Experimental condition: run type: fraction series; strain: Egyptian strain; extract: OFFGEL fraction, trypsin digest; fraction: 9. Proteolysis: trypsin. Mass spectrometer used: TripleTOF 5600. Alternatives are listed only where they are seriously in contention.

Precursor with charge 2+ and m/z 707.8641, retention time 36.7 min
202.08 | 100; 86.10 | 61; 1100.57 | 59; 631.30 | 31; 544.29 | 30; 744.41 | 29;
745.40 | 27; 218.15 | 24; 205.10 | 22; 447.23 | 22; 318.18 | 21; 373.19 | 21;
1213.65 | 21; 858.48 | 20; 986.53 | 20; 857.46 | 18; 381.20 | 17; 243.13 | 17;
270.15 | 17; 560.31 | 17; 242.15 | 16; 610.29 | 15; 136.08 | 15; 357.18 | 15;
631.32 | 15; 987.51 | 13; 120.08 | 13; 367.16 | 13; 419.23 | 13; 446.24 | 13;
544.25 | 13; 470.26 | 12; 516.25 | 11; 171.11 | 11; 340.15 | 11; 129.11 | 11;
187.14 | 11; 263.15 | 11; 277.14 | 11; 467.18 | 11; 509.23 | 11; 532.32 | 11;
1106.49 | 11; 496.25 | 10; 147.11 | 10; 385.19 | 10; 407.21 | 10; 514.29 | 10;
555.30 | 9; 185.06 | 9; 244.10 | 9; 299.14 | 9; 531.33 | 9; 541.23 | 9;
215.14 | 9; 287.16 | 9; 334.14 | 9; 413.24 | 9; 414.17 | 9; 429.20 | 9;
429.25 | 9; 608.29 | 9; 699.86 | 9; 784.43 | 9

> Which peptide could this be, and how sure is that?
SNINELLSYYAK
How sure: secure, 99%

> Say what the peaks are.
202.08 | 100 [b2]; 86.10 | 61 [imm L/I]; 1100.57 | 59 [y9]; 631.30 | 31 [y5]; 544.29 | 30 [y4]; 744.41 | 29 [unknown];
745.40 | 27 [unknown]; 218.15 | 24 [y2]; 205.10 | 22 [unknown]; 447.23 | 22 [unknown]; 318.18 | 21 [unknown]; 373.19 | 21 [unknown];
1213.65 | 21 [y10]; 858.48 | 20 [unknown]; 986.53 | 20 [y8]; 857.46 | 18 [y7]; 381.20 | 17 [unknown]; 243.13 | 17 [unknown];
270.15 | 17 [unknown]; 560.31 | 17 [unknown]; 242.15 | 16 [unknown]; 610.29 | 15 [unknown]; 136.08 | 15 [imm Y]; 357.18 | 15 [internal-INE];
631.32 | 15 [unknown]; 987.51 | 13 [unknown]; 120.08 | 13 [unknown]; 367.16 | 13 [unknown]; 419.23 | 13 [unknown]; 446.24 | 13 [unknown];
544.25 | 13 [unknown]; 470.26 | 12 [internal-INEL]; 516.25 | 11 [unknown]; 171.11 | 11 [unknown]; 340.15 | 11 [unknown]; 129.11 | 11 [unknown];
187.14 | 11 [unknown]; 263.15 | 11 [unknown]; 277.14 | 11 [unknown]; 467.18 | 11 [unknown]; 509.23 | 11 [unknown]; 532.32 | 11 [unknown];
1106.49 | 11 [unknown]; 496.25 | 10 [unknown]; 147.11 | 10 [y1]; 385.19 | 10 [unknown]; 407.21 | 10 [unknown]; 514.29 | 10 [unknown];
555.30 | 9 [unknown]; 185.06 | 9 [unknown]; 244.10 | 9 [unknown]; 299.14 | 9 [unknown]; 531.33 | 9 [unknown]; 541.23 | 9 [b5-NH3];
215.14 | 9 [unknown]; 287.16 | 9 [unknown]; 334.14 | 9 [unknown]; 413.24 | 9 [unknown]; 414.17 | 9 [unknown]; 429.20 | 9 [b4];
429.25 | 9 [unknown]; 608.29 | 9 [unknown]; 699.86 | 9 [unknown]; 784.43 | 9 [b7]

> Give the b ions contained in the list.
b2, b4 and b7.

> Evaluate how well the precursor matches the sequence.
Theory gives m/z 707.8643; the error is then -0.2 ppm.